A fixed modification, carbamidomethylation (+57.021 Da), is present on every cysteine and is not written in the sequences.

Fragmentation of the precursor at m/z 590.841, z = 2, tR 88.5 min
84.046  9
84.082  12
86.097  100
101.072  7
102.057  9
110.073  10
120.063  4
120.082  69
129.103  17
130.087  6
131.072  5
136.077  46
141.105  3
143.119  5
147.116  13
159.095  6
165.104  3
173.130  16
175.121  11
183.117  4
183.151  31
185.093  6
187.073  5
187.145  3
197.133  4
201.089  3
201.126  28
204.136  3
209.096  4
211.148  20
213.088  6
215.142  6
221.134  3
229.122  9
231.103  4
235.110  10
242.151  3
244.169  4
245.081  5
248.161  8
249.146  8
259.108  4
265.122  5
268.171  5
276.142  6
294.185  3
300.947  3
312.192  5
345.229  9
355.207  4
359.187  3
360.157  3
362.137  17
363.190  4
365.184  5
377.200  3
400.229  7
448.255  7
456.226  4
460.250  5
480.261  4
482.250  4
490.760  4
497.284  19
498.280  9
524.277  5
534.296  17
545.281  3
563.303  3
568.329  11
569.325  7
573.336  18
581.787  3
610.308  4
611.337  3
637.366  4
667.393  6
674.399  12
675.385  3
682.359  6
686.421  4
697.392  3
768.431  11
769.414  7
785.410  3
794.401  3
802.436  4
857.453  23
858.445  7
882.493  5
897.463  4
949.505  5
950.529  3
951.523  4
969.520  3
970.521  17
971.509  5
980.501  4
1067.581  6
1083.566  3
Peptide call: IPLGYIFETK
Match confidence: high
Formula: C58H89N11O15
Calculated mass: 1179.6540 Da
Bond coverage: 8 of 9
Protein: Exportin-1 (XPO1, O14980)
Measured neutral mass: 1179.667 Da
Order not shown by the fragments: G4-Y5
Assignments: 86.097 imm. L/I | 120.082 imm. F | 136.077 imm. Y | 183.151 a2 | 857.453 y7 | 211.148 b2 | 534.296 y9(2+) | 970.521 y8 | 129.103 y1-H2O | 147.116 y1 | 84.082 imm. K-NH3 | 84.046 imm. E-H2O | 102.057 imm. E | 248.161 y2 | 1067.581 y9 | 130.087 y1-NH3 | 524.277 y4 | 637.366 y5 | 359.187 y3-H2O | 377.200 y3

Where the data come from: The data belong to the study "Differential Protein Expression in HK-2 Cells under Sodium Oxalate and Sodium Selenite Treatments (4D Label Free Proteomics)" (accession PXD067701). Taxon: Homo sapiens. Sample details: strain: HK-2; material: cells; treatment: sodium oxalate. Digestion protease: trypsin. Mass spectrometer: Q Exactive. Fragmentation method: HCD.